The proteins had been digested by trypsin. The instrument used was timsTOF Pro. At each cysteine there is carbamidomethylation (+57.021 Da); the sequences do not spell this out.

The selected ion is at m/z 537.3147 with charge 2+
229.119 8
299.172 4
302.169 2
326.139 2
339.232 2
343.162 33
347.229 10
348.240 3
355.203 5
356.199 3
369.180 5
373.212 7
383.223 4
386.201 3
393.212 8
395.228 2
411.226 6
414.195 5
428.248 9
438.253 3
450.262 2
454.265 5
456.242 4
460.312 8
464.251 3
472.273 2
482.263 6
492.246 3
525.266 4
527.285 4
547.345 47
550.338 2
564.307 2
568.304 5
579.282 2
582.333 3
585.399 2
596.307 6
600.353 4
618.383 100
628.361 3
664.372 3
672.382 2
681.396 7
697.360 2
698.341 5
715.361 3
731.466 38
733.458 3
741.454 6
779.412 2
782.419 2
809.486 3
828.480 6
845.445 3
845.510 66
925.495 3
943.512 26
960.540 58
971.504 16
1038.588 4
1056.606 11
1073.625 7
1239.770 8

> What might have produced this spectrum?
LDNLASITVK, probability 99%

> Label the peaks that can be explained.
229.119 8 b2
299.172 4 int NLA
302.169 2 int SIT
326.139 2 b3-NH3
339.232 2 none
343.162 33 b3
347.229 10 y3
348.240 3 none
355.203 5 none
356.199 3 none
369.180 5 none
373.212 7 none
383.223 4 none
386.201 3 int NLAS
393.212 8 none
395.228 2 none
411.226 6 none
414.195 5 none
428.248 9 a4
438.253 3 none
450.262 2 none
454.265 5 none
456.242 4 b4
460.312 8 y4
464.251 3 none
472.273 2 none
482.263 6 none
492.246 3 none
525.266 4 none
527.285 4 b5
547.345 47 y5
550.338 2 none
564.307 2 none
568.304 5 none
579.282 2 none
582.333 3 none
585.399 2 none
596.307 6 b6-H2O
600.353 4 none
618.383 100 y6
628.361 3 none
664.372 3 none
672.382 2 none
681.396 7 none
697.360 2 none
698.341 5 none
715.361 3 none
731.466 38 y7
733.458 3 none
741.454 6 none
779.412 2 none
782.419 2 none
809.486 3 none
828.480 6 y8-NH3
845.445 3 none
845.510 66 y8
925.495 3 none
943.512 26 y9-NH3
960.540 58 y9
971.504 16 none
1038.588 4 none
1056.606 11 none
1073.625 7 p
1239.770 8 none